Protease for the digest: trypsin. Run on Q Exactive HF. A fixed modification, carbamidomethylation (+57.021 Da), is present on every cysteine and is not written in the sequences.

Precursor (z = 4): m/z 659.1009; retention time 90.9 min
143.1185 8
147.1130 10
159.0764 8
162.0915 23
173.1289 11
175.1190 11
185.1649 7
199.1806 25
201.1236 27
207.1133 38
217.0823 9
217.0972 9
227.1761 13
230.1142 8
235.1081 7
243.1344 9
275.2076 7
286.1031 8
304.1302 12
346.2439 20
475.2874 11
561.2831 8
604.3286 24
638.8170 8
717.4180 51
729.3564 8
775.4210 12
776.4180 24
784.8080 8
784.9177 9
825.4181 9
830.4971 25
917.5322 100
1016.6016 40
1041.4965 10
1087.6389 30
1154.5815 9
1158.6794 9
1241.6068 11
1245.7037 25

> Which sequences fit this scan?
1) FSSEIGRPENTGLSAAVSLLEEAKK - 99%

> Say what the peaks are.
147.1130 y1, 159.0764 internal TG, 173.1289 internal LS-CO, 199.1806 internal LL-CO, 201.1236 internal LS, 207.1133 a2, 217.0823 internal SE, 217.0972 b2-H2O, 227.1761 internal LL, 230.1142 internal SAA, 235.1081 b2, 243.1344 internal EI, 275.2076 y2, 304.1302 b3-H2O, 346.2439 y3, 475.2874 y4, 604.3286 y5, 717.4180 y6, 729.3564 b14-H2O^2, 830.4971 y7, 917.5322 y8, 1016.6016 y9, 1087.6389 y10, 1158.6794 y11, 1245.7037 y12

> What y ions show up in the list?
y1, y2, y3, y4, y5, y6, y7, y8, y9, y10, y11 and y12.

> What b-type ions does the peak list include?
b2.

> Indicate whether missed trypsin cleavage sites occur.
No cut occurred after K24, so the count is 1.

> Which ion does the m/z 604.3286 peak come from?
The peak at m/z 604.3286 belongs to y5, i.e. the last 5 residues (EEAKK), charge 1+.